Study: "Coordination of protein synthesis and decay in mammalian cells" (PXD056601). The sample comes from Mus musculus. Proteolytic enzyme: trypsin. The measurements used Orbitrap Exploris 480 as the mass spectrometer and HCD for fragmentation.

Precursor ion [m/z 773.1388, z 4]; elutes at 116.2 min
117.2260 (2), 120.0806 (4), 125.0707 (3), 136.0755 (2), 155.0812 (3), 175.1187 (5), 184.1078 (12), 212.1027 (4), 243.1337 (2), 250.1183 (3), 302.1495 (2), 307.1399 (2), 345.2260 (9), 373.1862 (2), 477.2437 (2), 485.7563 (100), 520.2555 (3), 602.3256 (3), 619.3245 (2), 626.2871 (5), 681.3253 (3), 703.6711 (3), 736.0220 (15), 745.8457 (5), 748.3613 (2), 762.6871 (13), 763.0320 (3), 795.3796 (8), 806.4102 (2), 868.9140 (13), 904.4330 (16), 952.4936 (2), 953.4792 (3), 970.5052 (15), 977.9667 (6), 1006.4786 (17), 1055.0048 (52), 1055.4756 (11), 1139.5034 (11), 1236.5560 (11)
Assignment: ELLFYPPSMEATVSGESC(+57.02)PGKLIEIHGK, about even
Neutral mass: 3088.526 Da
Peak assignments: {"imm. F": 120.0806, "y15²⁺": 806.4102, "imm. Y": 136.0755, "b2": 243.1337}